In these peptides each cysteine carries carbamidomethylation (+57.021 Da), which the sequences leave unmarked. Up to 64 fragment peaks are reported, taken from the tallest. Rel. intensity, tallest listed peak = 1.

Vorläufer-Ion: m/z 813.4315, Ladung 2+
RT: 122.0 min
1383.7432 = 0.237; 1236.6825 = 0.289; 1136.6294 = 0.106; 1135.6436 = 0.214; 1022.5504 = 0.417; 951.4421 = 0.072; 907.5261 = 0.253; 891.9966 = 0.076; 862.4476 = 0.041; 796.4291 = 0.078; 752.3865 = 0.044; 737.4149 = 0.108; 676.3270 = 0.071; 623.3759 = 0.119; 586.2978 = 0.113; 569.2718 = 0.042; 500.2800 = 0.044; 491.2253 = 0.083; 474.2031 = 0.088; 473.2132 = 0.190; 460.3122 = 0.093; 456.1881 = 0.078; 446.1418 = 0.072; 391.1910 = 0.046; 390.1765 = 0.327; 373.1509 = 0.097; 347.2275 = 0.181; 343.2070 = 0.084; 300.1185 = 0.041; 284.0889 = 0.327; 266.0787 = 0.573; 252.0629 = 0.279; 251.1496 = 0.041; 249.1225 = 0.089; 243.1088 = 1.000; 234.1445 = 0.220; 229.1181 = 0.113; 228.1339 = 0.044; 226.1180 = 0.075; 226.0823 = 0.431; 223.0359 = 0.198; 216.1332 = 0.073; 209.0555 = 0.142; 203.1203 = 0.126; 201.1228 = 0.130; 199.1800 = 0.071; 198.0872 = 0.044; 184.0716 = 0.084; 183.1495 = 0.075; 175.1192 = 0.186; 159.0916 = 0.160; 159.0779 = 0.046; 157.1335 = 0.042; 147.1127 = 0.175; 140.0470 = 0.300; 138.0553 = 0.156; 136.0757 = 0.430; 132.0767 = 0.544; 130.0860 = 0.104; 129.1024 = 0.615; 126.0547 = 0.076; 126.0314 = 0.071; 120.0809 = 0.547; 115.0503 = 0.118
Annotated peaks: 147.1127 [y1] | 234.1445 [y2] | 347.2275 [y3] | 460.3122 [y4] | 623.3759 [y5] | 737.4149 [y6] | 907.5261 [y8] | 1022.5504 [y9] | 1135.6436 [y10] | 1236.6825 [y11] | 1383.7432 [y12] | 243.1088 [b2] | 390.1765 [b3] | 491.2253 [b4] | 129.1024 [y1-H2O] | 130.0860 [y1-NH3] | 216.1332 [y2-H2O] | 226.0823 [b2-NH3] | 373.1509 [b3-NH3] | 473.2132 [b4-H2O] | 474.2031 [b4-NH3] | 586.2978 [b5-H2O] | 201.1228 [internal LS] | 228.1339 [internal LN] | 229.1181 [internal ID] | 249.1225 [internal FT] | 120.0809 [F immonium] | 136.0757 [Y immonium]
Ranking:
- NQFTIDGLNYLLSK | confident, 99%
Elemental formula: C74H116N18O23 | Theoretical neutral mass: 1624.8461 Da | Bonds covered: 11 of 13 | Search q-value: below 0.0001 | Species: Nematostella vectensis | Order taken from the database: N1-Q2, G7-L8

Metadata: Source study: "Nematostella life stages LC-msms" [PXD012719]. The origin of the sample is Nematostella vectensis. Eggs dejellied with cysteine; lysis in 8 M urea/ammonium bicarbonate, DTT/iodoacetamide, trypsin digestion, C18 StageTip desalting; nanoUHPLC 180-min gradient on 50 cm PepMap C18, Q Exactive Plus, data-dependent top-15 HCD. Proteins were digested with trypsin. The experiment used HCD for fragmentation.